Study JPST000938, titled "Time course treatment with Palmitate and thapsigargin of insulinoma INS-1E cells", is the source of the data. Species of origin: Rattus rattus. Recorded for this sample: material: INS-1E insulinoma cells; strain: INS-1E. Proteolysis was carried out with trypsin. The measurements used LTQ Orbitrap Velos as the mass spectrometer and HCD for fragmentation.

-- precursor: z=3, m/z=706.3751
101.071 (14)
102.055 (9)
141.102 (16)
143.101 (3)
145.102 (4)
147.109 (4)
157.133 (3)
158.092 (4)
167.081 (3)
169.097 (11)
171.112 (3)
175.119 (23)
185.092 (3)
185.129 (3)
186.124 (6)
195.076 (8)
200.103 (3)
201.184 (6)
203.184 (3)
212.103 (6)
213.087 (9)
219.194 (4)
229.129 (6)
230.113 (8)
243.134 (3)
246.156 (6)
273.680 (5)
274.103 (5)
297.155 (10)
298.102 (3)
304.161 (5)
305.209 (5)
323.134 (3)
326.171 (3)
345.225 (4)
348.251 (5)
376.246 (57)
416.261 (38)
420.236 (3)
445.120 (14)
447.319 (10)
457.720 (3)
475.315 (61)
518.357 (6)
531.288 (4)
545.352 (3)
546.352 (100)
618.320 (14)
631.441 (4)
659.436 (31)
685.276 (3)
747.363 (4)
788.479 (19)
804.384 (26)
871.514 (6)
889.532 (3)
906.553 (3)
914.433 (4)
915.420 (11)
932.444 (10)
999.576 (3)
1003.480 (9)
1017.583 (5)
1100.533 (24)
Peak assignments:
immonium Q: 101.071
immonium E: 102.055
internal PA-CO: 141.102
internal AI-CO: 157.133
y1-NH3+: 158.092
internal PA: 169.097
internal VA: 171.112
y1+: 175.119
internal AI: 185.129
internal AQ: 200.103
internal TQ-H2O: 212.103
y2-NH3+: 229.129
internal TQ: 230.113
internal IE: 243.134
y2+: 246.156
internal GES: 274.103
internal QPA: 297.155
whole tag: 305.209
y3+: 345.225
a1+: 348.251
b1+: 376.246
y4+: 416.261
a2+: 447.319
y9-H2O++: 457.720
b2+: 475.315
a3+: 518.357
y5+: 531.288
b3+: 546.352
y6+: 618.320
a4+: 631.441
b4+: 659.436
y7+: 747.363
b5+: 788.479
y8+: 804.384
b6-H2O+: 871.514
b6+: 889.532
y9-H2O+: 914.433
y9-NH3+: 915.420
y9+: 932.444
b7-H2O+: 999.576
y10+: 1003.480
b7+: 1017.583
y11+: 1100.533
Interpretation: (+304.21)-AVAIETQPAQGESDAVAR (confidence 0.99)
Elemental formula: C82[13C]7H149N26[15N]O32
Precursor error: -1.5 ppm
Bond coverage: 17 of 17
Measured neutral mass: 2116.103 Da
Order taken from the database: none